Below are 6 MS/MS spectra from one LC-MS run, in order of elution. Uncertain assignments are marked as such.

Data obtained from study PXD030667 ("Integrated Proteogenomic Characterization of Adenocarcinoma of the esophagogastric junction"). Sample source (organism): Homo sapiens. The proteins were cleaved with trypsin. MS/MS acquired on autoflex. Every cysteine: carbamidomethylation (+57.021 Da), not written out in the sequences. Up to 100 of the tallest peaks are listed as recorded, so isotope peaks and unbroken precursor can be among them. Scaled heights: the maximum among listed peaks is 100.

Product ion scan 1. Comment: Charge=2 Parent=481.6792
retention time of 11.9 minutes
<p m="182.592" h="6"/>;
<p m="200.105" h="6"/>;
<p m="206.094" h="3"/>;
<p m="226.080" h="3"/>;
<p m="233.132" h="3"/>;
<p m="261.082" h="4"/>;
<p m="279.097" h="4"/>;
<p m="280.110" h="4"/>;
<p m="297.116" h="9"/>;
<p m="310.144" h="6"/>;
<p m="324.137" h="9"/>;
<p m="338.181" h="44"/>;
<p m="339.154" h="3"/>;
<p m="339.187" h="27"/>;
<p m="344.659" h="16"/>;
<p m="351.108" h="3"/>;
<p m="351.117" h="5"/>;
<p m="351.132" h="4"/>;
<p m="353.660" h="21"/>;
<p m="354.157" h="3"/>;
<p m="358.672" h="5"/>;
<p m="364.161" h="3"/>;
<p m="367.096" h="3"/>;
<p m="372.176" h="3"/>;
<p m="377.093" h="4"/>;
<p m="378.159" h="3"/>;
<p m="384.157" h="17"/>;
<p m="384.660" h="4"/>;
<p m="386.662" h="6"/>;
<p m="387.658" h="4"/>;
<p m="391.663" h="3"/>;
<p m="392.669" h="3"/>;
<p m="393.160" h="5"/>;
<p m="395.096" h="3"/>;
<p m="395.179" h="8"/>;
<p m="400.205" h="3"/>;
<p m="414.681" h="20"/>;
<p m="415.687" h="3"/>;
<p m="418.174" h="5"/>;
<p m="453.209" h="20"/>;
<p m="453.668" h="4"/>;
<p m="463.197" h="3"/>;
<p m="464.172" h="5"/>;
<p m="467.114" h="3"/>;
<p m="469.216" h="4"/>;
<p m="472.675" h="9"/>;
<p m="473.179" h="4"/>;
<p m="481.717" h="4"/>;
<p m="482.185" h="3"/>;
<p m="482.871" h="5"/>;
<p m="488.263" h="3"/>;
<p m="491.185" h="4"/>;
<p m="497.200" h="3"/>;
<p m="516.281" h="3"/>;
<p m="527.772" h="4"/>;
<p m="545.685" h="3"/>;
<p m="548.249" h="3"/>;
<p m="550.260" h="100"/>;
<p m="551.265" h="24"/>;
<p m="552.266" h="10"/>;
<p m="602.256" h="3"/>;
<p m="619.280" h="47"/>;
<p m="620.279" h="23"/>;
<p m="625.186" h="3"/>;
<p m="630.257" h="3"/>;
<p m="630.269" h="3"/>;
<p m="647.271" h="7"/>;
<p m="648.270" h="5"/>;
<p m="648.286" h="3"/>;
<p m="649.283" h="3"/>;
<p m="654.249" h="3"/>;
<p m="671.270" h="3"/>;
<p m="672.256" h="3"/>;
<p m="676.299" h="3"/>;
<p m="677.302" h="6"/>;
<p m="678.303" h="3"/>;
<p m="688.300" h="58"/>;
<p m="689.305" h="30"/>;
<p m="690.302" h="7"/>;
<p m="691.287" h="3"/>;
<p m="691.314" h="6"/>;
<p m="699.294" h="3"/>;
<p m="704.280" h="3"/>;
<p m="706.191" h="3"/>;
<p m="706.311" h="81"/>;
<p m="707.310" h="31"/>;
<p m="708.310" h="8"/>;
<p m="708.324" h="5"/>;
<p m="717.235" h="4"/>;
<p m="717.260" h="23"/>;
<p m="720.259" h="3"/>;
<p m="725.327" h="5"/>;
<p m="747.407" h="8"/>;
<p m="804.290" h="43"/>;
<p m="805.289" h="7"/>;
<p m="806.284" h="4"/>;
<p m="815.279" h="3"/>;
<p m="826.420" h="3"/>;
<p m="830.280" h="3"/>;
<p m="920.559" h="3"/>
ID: GTSS[Phospho]PDYR
Estimated confidence: 99%
Also possible: nothing close
Intensity explained: 53% | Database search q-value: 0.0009 | Order not shown by the fragments: G1-T2, Y7-R8
Peaks accounted for: [(279.097, "internal DY"), (310.144, "y5-H3PO4++"), (338.181, "y2"), (353.660, "y6-H3PO4++"), (395.096, "b4-H2O"), (453.209, "y3"), (467.114, "internal SS[Phospho]PD"), (472.675, "parent-H2O++"), (473.179, "parent-H2O++ 13C"), (550.260, "y4"), (551.265, "y4 13C"), (552.266, "y4 13C2"), (619.280, "y5-H3PO4"), (620.279, "y5-H3PO4 13C"), (625.186, "b6"), (706.311, "y6-H3PO4"), (707.310, "y6-H3PO4 13C"), (708.310, "y6-H3PO4 13C2"), (717.260, "y5"), (804.290, "y6"), (805.289, "y6 13C")]

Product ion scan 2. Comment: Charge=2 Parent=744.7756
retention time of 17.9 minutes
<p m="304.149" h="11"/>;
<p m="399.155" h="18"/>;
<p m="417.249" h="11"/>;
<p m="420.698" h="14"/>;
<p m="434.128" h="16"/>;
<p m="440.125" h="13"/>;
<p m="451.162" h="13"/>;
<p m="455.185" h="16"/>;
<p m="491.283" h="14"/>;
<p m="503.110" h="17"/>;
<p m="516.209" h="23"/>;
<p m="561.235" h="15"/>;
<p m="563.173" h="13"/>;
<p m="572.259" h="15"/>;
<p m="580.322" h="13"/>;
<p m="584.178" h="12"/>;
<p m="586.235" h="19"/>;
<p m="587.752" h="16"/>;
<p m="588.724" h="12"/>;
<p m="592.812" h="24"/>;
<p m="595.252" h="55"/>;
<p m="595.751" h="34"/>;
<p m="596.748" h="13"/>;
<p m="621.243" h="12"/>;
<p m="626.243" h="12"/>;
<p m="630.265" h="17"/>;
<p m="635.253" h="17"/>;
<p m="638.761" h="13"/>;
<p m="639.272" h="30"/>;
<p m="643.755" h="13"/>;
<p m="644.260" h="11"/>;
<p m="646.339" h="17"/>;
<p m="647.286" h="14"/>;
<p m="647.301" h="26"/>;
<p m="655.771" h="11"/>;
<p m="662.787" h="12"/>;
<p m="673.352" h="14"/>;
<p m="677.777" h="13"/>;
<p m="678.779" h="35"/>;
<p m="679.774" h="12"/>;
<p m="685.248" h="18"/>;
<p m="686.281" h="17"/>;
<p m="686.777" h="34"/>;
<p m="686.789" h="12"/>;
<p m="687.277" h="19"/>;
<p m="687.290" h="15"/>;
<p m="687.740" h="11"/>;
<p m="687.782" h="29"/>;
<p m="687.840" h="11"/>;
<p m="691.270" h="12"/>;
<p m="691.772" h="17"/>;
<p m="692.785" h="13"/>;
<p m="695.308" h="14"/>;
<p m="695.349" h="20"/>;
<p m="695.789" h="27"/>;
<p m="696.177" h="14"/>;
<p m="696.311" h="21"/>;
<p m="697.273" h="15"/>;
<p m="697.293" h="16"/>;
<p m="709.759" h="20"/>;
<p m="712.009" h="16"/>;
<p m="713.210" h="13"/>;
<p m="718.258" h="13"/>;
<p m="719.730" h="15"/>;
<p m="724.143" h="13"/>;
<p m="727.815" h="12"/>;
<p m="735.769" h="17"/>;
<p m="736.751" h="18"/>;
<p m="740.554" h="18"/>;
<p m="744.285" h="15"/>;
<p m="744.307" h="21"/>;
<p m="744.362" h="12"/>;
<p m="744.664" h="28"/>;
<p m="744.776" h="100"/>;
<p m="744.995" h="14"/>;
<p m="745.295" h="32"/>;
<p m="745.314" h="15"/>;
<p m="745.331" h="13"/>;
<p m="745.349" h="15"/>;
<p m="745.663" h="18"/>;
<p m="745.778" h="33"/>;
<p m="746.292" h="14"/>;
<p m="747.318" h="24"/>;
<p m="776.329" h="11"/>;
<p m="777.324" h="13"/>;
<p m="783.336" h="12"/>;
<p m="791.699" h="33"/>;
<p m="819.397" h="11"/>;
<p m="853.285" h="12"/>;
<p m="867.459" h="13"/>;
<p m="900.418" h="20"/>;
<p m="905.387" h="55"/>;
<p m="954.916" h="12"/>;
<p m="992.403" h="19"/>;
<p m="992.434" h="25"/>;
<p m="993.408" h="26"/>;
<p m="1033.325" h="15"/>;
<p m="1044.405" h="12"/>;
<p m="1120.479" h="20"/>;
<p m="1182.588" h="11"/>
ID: NSS[Phospho]QSEEDDIER
Estimated confidence: 70%
Also possible: NS[Phospho]SQSEEDDIER (30%)
The peaks do not settle the modification site.
Peaks accounted for for the first candidate: [(399.155, "b4-H3PO4"), (417.249, "y3"), (584.178, "b5"), (595.252, "y10-H3PO4++"), (595.751, "y10-H3PO4++ 13C"), (630.265, "y5-NH3"), (638.761, "y11-H3PO4++"), (647.301, "y5"), (695.789, "parent-H3PO4++"), (696.177, "b6-NH3"), (713.210, "b6"), (735.769, "parent-H2O++"), (744.776, "parent++"), (776.329, "y6"), (905.387, "y7"), (992.403, "y8"), (1120.479, "y9")]

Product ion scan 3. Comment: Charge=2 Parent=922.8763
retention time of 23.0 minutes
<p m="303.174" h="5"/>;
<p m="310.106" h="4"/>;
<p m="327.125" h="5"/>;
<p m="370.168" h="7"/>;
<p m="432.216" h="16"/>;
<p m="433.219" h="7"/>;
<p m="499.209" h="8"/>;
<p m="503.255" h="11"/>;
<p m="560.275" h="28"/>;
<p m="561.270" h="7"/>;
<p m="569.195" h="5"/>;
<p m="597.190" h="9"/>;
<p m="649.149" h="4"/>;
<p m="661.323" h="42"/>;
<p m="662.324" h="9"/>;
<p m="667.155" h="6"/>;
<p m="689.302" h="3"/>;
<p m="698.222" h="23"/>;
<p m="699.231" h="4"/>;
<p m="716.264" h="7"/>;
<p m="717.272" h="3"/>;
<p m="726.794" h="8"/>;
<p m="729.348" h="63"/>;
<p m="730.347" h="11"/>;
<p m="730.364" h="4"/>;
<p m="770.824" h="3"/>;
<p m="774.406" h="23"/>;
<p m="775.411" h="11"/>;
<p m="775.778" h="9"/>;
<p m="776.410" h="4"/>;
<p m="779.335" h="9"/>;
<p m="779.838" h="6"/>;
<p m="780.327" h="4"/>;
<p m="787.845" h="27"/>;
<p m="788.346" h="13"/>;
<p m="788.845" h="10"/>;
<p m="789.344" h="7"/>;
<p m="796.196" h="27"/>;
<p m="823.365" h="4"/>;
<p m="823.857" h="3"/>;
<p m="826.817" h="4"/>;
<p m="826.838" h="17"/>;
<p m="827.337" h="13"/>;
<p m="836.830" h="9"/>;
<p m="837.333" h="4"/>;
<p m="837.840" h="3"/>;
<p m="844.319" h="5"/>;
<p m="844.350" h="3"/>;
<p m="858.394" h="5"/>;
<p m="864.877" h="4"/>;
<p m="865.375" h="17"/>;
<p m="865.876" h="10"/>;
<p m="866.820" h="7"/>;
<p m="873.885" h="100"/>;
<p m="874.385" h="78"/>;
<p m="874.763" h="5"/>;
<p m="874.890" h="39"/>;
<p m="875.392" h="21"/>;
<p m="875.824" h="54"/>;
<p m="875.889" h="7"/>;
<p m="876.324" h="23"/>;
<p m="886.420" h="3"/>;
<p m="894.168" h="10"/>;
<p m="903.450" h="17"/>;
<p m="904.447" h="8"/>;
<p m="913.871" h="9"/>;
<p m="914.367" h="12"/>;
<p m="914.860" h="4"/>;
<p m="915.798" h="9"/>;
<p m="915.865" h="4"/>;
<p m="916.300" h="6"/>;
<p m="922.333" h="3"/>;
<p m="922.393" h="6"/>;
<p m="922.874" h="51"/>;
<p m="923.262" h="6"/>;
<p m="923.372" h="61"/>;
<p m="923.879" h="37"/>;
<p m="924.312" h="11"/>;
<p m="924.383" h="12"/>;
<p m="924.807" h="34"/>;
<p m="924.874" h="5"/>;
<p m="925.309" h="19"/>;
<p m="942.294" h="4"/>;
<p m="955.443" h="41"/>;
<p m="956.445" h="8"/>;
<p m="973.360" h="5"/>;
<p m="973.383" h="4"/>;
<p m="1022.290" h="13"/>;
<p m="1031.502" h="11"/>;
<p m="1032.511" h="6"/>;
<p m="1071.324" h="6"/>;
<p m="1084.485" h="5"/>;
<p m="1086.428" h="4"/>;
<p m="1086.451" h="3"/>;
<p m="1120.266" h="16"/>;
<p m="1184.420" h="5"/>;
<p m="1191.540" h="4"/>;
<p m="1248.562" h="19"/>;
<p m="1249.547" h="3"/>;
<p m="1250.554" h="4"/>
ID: TAS[Phospho]QEGCQELTQEQR
Estimated confidence: 95%
Also possible: nothing close
Intensity explained: 57% | Order not shown by the fragments: T1-A2, S3-Q4, Q14-R15
Peaks accounted for: [(303.174, "y2"), (370.168, "b4-H3PO4"), (432.216, "y3"), (433.219, "y3 13C"), (499.209, "b5-H3PO4"), (560.275, "y4"), (569.195, "a5"), (597.190, "b5"), (661.323, "y5"), (662.324, "y5 13C"), (689.302, "y11++"), (716.264, "b7-H3PO4"), (717.272, "b7-H3PO4 13C"), (774.406, "y6"), (775.411, "y6 13C"), (776.410, "y6 13C2"), (787.845, "y13-H3PO4++"), (788.346, "y13-H3PO4++ 13C"), (788.845, "y13-H3PO4++ 13C2"), (789.344, "y13-H3PO4++ 13C3"), (823.365, "y14-H3PO4++"), (836.830, "y13++"), (837.333, "y13++ 13C"), (837.840, "y13++ 13C2"), (844.319, "b8-H3PO4"), (873.885, "parent-H3PO4++"), (874.385, "parent-H3PO4++ 13C"), (874.890, "parent-H3PO4++ 13C2"), (875.392, "parent-H3PO4++ 13C3"), (886.420, "y7-NH3"), (903.450, "y7"), (904.447, "y7 13C"), (913.871, "parent-H2O++"), (914.367, "parent-NH3++"), (922.874, "parent++"), (923.372, "parent++ 13C"), (923.879, "parent++ 13C2"), (924.383, "parent++ 13C3"), (942.294, "b8"), (973.360, "b9-H3PO4"), (1031.502, "y8"), (1032.511, "y8 13C"), (1071.324, "b9"), (1086.451, "b10-H3PO4"), (1184.420, "b10"), (1191.540, "y9"), (1248.562, "y10")]

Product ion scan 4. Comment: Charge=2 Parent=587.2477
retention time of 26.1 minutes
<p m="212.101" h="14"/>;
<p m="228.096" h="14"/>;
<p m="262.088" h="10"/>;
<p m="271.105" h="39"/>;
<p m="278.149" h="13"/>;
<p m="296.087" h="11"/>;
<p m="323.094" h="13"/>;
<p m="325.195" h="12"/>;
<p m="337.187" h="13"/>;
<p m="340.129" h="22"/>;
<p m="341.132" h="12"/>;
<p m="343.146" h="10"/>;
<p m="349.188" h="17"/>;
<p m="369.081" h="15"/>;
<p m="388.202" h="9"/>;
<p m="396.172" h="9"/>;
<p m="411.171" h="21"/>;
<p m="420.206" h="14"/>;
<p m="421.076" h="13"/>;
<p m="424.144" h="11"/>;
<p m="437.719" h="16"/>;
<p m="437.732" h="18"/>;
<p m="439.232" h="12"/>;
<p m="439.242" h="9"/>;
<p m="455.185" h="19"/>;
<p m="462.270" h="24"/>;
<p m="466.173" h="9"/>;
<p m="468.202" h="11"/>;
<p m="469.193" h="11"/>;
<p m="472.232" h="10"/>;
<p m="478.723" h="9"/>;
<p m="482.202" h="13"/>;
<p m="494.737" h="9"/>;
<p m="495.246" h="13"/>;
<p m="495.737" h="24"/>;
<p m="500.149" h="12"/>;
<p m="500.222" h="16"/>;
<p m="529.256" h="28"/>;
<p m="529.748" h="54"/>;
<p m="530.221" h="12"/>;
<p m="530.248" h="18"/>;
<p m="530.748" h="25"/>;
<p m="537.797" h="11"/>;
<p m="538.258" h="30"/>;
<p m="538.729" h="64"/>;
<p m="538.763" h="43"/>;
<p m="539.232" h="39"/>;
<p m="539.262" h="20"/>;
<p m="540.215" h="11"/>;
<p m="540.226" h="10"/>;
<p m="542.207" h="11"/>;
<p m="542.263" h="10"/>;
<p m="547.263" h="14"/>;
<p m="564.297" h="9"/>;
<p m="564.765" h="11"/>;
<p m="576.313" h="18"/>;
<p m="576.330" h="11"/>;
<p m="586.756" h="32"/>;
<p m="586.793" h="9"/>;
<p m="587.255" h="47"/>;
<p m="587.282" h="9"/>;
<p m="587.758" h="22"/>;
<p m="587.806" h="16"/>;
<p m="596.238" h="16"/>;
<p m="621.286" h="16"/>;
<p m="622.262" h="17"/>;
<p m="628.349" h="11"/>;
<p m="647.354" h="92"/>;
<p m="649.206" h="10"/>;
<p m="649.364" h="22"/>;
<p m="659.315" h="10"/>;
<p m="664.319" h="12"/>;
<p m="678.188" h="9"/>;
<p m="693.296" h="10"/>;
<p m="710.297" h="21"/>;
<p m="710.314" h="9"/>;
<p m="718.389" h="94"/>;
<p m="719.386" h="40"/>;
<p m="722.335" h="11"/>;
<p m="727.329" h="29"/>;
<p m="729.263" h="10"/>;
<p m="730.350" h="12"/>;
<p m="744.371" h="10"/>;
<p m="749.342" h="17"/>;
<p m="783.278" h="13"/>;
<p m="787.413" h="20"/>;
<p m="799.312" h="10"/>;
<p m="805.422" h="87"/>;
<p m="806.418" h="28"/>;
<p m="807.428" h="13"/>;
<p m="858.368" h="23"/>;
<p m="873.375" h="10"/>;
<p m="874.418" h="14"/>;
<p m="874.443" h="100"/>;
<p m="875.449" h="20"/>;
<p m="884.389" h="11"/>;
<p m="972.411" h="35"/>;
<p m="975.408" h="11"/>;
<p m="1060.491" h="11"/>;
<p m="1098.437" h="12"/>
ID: SNS[Phospho]SAANLMAK
Estimated confidence: 85%
Also possible: S[Phospho]NSSAANLMAK (10%)
The peaks do not settle the modification site.
Intensity explained: 35% | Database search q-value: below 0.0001 | Order not shown by the fragments: S1-N2, M9-K11
Peaks accounted for for the first candidate: [(271.105, "b3-H3PO4"), (349.188, "y3"), (369.081, "b3"), (437.732, "y9-H3PO4++"), (462.270, "y4"), (494.737, "y10-H3PO4++"), (538.258, "parent-H3PO4++"), (576.313, "y5"), (647.354, "y6"), (718.389, "y7"), (727.329, "b8-H3PO4"), (787.413, "y8-H2O"), (805.422, "y8"), (806.418, "y8 13C"), (807.428, "y8 13C2"), (858.368, "b9-H3PO4"), (874.443, "y9-H3PO4"), (875.449, "y9-H3PO4 13C"), (972.411, "y9")]

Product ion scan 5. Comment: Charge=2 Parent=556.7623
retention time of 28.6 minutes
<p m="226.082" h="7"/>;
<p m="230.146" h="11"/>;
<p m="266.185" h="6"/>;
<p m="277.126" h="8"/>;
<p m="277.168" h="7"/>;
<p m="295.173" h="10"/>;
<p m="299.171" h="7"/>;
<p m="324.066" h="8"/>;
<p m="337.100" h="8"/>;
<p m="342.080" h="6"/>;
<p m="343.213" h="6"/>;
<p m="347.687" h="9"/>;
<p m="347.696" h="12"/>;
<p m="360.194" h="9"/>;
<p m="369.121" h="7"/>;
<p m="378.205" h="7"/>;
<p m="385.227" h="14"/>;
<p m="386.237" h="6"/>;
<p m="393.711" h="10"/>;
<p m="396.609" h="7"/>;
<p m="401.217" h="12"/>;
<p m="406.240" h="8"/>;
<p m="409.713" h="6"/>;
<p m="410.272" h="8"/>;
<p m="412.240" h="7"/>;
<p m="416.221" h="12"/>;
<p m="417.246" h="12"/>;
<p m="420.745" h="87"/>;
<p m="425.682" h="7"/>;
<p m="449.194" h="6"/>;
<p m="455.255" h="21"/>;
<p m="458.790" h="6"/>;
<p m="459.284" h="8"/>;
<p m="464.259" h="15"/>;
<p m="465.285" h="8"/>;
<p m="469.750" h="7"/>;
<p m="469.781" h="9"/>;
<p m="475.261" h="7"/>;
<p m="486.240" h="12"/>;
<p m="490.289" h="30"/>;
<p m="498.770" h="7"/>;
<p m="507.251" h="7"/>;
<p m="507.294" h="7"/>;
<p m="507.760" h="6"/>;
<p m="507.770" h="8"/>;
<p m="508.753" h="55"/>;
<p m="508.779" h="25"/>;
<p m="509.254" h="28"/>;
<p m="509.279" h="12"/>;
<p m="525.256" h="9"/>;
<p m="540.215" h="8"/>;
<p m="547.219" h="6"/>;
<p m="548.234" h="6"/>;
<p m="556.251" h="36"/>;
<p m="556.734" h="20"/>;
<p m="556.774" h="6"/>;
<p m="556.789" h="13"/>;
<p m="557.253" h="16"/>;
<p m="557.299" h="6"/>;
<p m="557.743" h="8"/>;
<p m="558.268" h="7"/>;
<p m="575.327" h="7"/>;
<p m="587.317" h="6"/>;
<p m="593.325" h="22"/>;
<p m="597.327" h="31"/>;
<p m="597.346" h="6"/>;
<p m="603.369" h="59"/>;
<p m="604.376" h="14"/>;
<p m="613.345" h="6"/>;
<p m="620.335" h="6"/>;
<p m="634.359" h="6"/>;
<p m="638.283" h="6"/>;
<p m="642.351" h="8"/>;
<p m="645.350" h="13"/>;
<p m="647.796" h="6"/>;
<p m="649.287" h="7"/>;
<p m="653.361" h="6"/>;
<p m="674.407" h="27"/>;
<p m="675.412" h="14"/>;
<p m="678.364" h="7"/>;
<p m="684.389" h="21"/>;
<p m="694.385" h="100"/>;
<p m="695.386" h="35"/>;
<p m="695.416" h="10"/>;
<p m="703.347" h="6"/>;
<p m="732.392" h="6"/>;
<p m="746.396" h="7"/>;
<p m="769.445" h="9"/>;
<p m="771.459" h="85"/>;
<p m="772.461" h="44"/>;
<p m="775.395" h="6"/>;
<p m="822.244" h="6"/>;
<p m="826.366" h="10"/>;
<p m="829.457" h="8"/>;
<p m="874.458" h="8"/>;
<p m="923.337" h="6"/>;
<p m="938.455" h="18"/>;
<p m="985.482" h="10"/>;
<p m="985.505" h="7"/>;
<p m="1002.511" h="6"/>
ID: SSS[Phospho]PALIETK
Estimated confidence: 98%
Also possible: nothing close
Intensity explained: 29% | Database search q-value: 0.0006 | Order not shown by the fragments: I7-K10
Peaks accounted for: [(230.146, "y2-H2O"), (386.237, "y7++"), (420.745, "y8-H3PO4++"), (464.259, "y9-H3PO4++"), (490.289, "y4"), (507.770, "parent-H3PO4++"), (603.369, "y5"), (604.376, "y5 13C"), (674.407, "y6"), (675.412, "y6 13C"), (771.459, "y7"), (772.461, "y7 13C"), (938.455, "y8")]

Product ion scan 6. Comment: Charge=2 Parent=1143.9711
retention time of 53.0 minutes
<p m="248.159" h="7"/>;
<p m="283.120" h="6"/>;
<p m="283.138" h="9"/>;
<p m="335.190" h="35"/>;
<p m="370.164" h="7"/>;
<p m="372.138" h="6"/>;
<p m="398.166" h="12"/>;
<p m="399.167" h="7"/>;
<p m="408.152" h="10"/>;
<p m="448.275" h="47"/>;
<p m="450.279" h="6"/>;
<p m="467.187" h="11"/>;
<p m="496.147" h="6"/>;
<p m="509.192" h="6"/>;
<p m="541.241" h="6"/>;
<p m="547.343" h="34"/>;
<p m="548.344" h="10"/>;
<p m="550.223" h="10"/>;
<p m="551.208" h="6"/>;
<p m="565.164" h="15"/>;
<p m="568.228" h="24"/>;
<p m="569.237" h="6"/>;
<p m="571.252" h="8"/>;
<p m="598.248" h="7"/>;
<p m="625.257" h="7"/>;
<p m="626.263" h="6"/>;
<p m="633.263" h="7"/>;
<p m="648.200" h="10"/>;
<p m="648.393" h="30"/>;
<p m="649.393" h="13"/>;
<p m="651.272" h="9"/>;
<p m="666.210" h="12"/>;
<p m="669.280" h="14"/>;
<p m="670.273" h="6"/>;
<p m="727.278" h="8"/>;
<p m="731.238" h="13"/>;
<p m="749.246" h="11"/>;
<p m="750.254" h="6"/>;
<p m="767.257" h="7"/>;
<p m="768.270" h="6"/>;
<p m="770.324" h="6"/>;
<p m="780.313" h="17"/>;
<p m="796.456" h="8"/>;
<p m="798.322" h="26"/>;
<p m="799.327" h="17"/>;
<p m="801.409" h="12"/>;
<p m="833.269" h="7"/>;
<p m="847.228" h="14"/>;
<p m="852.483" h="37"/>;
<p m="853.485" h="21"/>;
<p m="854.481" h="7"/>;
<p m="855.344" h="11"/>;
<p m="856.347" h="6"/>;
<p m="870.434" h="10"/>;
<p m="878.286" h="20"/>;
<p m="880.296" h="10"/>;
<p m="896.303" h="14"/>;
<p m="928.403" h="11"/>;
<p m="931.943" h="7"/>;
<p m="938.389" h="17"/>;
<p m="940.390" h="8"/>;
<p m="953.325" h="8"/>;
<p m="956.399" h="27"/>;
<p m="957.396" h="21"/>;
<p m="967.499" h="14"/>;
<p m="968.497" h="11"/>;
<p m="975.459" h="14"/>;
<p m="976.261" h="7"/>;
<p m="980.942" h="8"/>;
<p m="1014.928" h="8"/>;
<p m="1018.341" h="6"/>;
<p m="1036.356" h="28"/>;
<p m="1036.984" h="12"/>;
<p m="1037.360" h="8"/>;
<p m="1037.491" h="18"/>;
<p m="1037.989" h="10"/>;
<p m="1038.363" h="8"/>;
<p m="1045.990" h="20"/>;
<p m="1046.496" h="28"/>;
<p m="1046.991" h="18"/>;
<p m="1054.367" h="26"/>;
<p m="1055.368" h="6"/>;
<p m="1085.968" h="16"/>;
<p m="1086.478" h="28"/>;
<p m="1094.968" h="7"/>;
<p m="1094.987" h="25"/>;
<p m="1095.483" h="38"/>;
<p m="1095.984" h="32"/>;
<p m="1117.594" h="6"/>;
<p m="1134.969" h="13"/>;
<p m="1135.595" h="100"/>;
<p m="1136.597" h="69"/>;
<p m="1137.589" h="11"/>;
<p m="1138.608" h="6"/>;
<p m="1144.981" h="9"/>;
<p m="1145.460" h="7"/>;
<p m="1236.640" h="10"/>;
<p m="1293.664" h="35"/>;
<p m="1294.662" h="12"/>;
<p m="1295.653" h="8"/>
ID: AAS[Phospho]ADS[Phospho]TTEGTPADGFTVLSTK
Estimated confidence: 80%
Also possible: AAS[Phospho]ADST[Phospho]TEGTPADGFTVLSTK (15%)
The peaks do not settle the modification site.
Peaks accounted for for the first candidate: [(248.159, "y2"), (283.138, "b4-H3PO4"), (335.190, "y3"), (398.166, "b5-H3PO4"), (399.167, "b5-H3PO4 13C"), (448.275, "y4"), (496.147, "b5"), (547.343, "y5"), (548.344, "y5 13C"), (565.164, "b6-H3PO4"), (648.393, "y6"), (649.393, "y6 13C"), (666.210, "b7-H3PO4"), (767.257, "b8-H3PO4"), (847.228, "b8-H2O"), (852.483, "y8"), (853.485, "y8 13C"), (854.481, "y8 13C2"), (896.303, "b9-H3PO4"), (953.325, "b10-H3PO4"), (967.499, "y9"), (968.497, "y9 13C"), (976.261, "b9-H2O"), (1054.367, "b11-H3PO4"), (1055.368, "b11-H3PO4 13C"), (1094.987, "parent-H3PO4++"), (1095.483, "parent-H3PO4++ 13C"), (1095.984, "parent-H3PO4++ 13C2"), (1117.594, "y11-H2O"), (1134.969, "parent-H2O++"), (1135.595, "y11"), (1136.597, "y11 13C"), (1236.640, "y12"), (1293.664, "y13"), (1294.662, "y13 13C")]